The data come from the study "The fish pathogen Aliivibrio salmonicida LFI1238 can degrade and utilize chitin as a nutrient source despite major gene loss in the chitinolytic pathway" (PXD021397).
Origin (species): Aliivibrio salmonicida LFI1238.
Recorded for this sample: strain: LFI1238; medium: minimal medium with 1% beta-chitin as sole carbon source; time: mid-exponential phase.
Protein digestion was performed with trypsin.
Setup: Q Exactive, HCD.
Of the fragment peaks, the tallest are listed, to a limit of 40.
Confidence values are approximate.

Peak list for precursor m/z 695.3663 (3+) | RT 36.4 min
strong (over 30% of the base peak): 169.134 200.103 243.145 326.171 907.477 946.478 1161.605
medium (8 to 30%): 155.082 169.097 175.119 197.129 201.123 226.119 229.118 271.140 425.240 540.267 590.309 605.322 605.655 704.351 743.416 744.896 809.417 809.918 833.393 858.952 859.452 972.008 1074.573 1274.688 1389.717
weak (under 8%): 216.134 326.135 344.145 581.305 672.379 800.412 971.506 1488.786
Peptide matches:
1) AAGAPVEVDISKLENGQMVR, very strong
Modifications: none | Molecular formula: C88H150N26O30S | Theoretical neutral mass: 2083.0732 Da | Mass error: +1.9 ppm | Explained intensity: 93% | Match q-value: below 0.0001 | Observed mass: 2083.077 Da
Ions assigned:
- 200.103: b3
- 907.477: y16++
- 169.134: int. PV-CO
- 243.145: a4
- 1161.605: y10
- 326.171: int. PVE
- 946.478: y8
- 197.129: int. PV
- 540.267: int. PVEVD
- 809.918: y14++ 13C
- 833.393: y7
- 809.417: y14++
- 271.140: b4
- 1389.717: y12
- 175.119: y1
- 704.351: y6
- 1074.573: y9
- 1274.688: y11
- 744.896: y13++
- 169.097: int. AP
- 226.119: int. GAP
- 425.240: int. PVEV
- 859.452: y15++ 13C
- 590.309: y5
- 201.123: int. IS
- 229.118: int. VE
- 858.952: y15++
- 972.008: y18++ 13C
- 216.134: int. SK
- 1488.786: y13
- 344.145: int. EVD
- 581.305: y10++
- 800.412: y14-H2O++
- 326.135: int. EVD-H2O
- 971.506: y18++